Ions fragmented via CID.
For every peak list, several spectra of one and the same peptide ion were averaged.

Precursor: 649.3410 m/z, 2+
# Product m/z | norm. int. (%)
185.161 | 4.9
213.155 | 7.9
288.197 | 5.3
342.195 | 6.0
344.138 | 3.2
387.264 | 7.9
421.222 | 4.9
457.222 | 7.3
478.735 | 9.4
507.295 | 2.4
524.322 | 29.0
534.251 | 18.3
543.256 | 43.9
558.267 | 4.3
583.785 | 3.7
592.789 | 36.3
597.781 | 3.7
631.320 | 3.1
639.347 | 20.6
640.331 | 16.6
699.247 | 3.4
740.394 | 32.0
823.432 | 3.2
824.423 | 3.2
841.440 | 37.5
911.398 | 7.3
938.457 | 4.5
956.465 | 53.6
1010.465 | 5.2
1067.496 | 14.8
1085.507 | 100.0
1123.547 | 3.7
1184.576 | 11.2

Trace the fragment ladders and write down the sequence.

The 2+ precursor ion, m/z 649.3410, has neutral mass 1296.667 Da.

The y ions, taken from the C-terminus, build up from water plus a proton (19.018):
y2 288.197: +269.179 = a gap, perhaps L/I + R
y3 387.264: +99.067 = V
y4 524.322: +137.058 = H
y5 639.347: +115.025 = D
y6 740.394: +101.047 = T
y7 841.440: +101.046 = T
y8 956.465: +115.025 = D
y9 1085.507: +129.042 = E
y10 1184.576: +99.069 = V
From the end of the y ladder to the whole peptide (MH+): 113.10 = L/I

Take a proton (1.007) as the start and read the b series from the N-terminus:
b2 213.155: +212.148 = a gap, perhaps L/I + V
b3 342.195: +129.040 = E
b4 457.222: +115.027 = D
b5 558.267: +101.045 = T
b 911.398: +353.131 = an unread stretch
b 1010.465: +99.067 = V
b 1123.547: +113.082 = L/I
From the final b ion to the whole peptide (MH+ minus water): 156.12 = R

For the matched peptide, LVEDTTDHVLR, the calculated mass is 1296.667 Da. The masses do not tell L from I, so that choice is not read from the ladders.

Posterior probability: 99%
Annotation: 288.197 y2, 387.264 y3, 524.322 y4, 639.347 y5, 740.394 y6, 841.440 y7, 421.222 y7^2, 956.465 y8, 478.735 y8^2, 1085.507 y9, 543.256 y9^2, 1184.576 y10, 592.789 y10^2, 213.155 b2, 342.195 b3, 457.222 b4, 558.267 b5, 911.398 b8, 1010.465 b9, 1123.547 b10, 507.295 y4-NH3, 823.432 y7-H2O, 824.423 y7-NH3, 938.457 y8-H2O, 1067.496 y9-H2O, 534.251 y9-H2O^2, 583.785 y10-H2O^2, 185.161 a2, 640.331 parent-H2O^2, 344.138 int. VED